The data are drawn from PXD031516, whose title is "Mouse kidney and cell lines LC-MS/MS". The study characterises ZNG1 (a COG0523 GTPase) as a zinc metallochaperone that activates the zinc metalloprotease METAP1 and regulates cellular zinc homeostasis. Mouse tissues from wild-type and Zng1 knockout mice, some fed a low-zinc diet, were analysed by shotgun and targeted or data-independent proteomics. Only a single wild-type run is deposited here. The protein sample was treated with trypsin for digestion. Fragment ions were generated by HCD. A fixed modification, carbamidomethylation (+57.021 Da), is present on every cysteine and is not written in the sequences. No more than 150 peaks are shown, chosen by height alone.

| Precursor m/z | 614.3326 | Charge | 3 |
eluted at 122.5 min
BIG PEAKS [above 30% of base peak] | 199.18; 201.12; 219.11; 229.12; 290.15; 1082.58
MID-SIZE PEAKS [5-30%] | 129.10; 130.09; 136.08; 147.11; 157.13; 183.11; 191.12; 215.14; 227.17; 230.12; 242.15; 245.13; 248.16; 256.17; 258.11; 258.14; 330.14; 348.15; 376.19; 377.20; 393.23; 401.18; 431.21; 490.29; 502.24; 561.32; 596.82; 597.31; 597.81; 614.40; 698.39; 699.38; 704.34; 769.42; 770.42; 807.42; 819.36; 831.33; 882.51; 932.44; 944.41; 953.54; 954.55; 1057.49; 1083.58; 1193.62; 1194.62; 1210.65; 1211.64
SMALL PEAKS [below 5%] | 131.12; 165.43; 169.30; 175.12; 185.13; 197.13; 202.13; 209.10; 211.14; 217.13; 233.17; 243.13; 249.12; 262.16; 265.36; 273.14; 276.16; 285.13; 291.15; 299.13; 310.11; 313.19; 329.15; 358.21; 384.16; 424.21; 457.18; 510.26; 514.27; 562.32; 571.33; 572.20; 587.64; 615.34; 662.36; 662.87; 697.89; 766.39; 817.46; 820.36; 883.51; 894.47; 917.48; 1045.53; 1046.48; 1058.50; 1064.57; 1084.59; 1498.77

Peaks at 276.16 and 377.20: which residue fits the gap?
The spacing comes out at 101.04. That corresponds to threonine (T), residue mass 101.05.

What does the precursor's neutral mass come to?
It comes to 1839.976 Da, via (m/z − 1.00728) × 3.

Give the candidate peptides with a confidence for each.
VEFAALQEALAHALTEK
Conf.: firm

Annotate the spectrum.
y1	147.11
y2	276.16
y3	377.20
y4	490.29
y5	561.32
y6	698.39
y7	769.42
y8	882.51
y9	953.54
y10	1082.58
y11	1210.65
y12^2+	662.36
y13^2+	697.89
b2	229.12
b3	376.19
y1-H2O	129.10
y1-NH3	130.09
y2-H2O	258.14
y10-H2O	1064.57
y11-NH3	1193.62
y11-H2O^2+	596.82
y11-NH3^2+	597.31
a2	201.12
int. AL-CO	157.13
int. AL	185.13
int. FA-CO	191.12
int. LT-H2O	197.13
int. AH	209.10
int. LT	215.14
int. FA	219.11
int. LQ	242.15
int. AAL	256.17
int. QE	258.11
int. FAA	290.15
int. ALQ	313.19
int. QEA	329.15
int. EFA-H2O	330.14
int. EFA	348.15
int. ALAH	393.23
a2 M+1	202.13
b2 M+1	230.12
int. FAA M+1	291.15
y11-NH3^2+ M+1	597.81
y6 M+1	699.38
y7 M+1	770.42
y8 M+1	883.51
y9 M+1	954.55
y10 M+1	1083.58
y10 M+2	1084.59
y11-NH3 M+1	1194.62
y11 M+1	1211.64
Probable second peptide in the scan: LLFGHSTEGDILELIDGHFDTK, charge 4, m/z 615.06; its peaks: b2 227.17, y2 248.16, y4 510.26, y6 704.34, y7 819.36, y9 1045.53, b10 1057.49